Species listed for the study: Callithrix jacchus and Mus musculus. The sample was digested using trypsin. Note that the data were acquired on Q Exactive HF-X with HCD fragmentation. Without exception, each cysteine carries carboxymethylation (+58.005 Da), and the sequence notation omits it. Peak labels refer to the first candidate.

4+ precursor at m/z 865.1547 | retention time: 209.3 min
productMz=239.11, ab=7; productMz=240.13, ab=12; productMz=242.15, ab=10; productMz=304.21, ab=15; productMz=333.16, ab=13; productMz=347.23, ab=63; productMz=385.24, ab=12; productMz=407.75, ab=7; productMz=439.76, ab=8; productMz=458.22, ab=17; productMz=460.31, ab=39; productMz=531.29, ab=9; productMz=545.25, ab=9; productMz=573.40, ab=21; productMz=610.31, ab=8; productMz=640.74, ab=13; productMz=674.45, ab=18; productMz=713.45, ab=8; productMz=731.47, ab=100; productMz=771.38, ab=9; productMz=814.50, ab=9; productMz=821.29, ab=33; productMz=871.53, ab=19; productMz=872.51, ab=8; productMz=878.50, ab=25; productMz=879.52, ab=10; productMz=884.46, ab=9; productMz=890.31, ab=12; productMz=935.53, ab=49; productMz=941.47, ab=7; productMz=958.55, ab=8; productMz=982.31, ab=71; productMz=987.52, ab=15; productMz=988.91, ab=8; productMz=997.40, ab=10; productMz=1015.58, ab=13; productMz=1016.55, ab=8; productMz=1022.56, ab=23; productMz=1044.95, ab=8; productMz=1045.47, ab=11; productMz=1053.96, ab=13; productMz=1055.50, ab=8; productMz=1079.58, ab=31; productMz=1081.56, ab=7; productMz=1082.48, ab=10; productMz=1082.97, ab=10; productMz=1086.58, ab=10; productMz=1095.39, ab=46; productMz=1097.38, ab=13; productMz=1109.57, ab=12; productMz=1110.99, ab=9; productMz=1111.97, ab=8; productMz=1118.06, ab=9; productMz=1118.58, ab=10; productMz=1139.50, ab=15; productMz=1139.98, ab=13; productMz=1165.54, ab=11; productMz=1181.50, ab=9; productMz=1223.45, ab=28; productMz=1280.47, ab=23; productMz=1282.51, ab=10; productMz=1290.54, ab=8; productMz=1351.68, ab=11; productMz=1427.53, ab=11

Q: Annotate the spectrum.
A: 347.23 -> y3 +ISK, 460.31 -> y4 +L, 573.40 -> y5 +L, 674.45 -> y6 +T, 731.47 -> y7 +G, 878.50 -> y8 +M(+15.99), 439.76 -> y8++, 935.53 -> y9 +G, 1022.56 -> y10 +S, 1079.58 -> y11 +G, 1351.68 -> y15, 1118.06 -> y23++, 458.22 -> b4, 545.25 -> b5 +S, 821.29 -> b7 +CD, 982.31 -> b8 +C, 1095.39 -> b9 +L, 1223.45 -> b10 +Q, 1280.47 -> b11 +G, 640.74 -> b11++, 1427.53 -> b12 +F, 1053.96 -> b18++, 1082.48 -> b19++ +G, 1110.99 -> b20++ +G, 1139.50 -> b21++ +G, 1290.54 -> b25++, 713.45 -> y7-H2O, 814.50 -> y8-CH4SO, 407.75 -> y8-CH4SO++, 871.53 -> y9-CH4SO, 1015.58 -> y11-CH4SO, 531.29 -> y11-H2O++, 1109.57 -> y23-NH3++, 240.13 -> b2-H2O, 988.91 -> b17-NH3++, 1044.95 -> b18-H2O++, 1181.50 -> b22-NH3++, 239.11 -> internal TH, 242.15 -> internal LQ, 333.16 -> internal QGF, 385.24 -> internal GTLL

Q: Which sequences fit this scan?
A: KEAESCDCLQGFQLTHSLGGGTGSGM(+15.99)GTLLISK, probability 0.99

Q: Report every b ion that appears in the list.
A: b4, b5, b7, b8, b9, b10, b11, b12, b18, b19, b20, b21 and b25.